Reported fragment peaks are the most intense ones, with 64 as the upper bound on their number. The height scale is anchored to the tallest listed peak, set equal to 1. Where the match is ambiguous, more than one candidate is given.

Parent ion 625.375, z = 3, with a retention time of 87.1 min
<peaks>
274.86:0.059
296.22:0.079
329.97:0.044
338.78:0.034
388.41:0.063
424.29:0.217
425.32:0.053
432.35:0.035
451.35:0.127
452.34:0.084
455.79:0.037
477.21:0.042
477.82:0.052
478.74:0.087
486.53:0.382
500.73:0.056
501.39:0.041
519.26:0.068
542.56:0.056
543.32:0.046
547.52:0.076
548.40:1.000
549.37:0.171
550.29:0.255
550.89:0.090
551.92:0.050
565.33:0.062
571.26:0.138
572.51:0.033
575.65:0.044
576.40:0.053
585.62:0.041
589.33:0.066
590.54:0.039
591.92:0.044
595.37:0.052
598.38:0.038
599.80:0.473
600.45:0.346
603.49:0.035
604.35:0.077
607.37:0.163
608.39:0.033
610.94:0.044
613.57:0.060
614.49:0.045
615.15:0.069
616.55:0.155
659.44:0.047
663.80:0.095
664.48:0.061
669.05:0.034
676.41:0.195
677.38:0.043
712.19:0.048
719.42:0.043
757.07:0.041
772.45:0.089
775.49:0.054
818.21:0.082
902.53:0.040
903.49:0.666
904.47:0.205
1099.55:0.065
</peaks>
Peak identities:
| m/z | ion |
|---|---|
| 451.35 | y1+ +K[+304.2071] |
| 548.40 | y2+ +P |
| 676.41 | y3+ +Q |
| 775.49 | y4+ +V |
| 486.53 | y6++ +PV |
| 604.35 | b3+ +[+304.2071]-AVE |
| 772.45 | b5+ +PA |
| 903.49 | b6+ +M |
| 500.73 | b7++ +P |
| 1099.55 | b8+ +V |
| 550.29 | b8++ |
| 599.80 | b9++ +V |
| 663.80 | b10++ +Q |
| 659.44 | y3-NH3+ |
| 576.40 | a3+ |
| 549.37 | y2+ 13C |
| 677.38 | y3+ 13C |
| 904.47 | b6+ 13C |
Proposed peptide: [+304.2071]-AVEPAMPVVQPK[+304.2071], 99%
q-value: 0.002
Organism: Rattus norvegicus
Observed mass: 1873.103 Da

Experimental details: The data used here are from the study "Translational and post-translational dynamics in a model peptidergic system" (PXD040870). Organism(s): Rattus norvegicus. Sample details: strain: Sprague Dawley; material: supraoptic nucleus (neuronal cell bodies); group: treatments mixed within TMT plex: control and 48 h water deprivation; fraction: 13. The protease here was trypsin. Fragmentation: CID; instrument: Orbitrap Fusion Lumos. Fragments were measured at unit resolution, so match them within 0.5 m/z.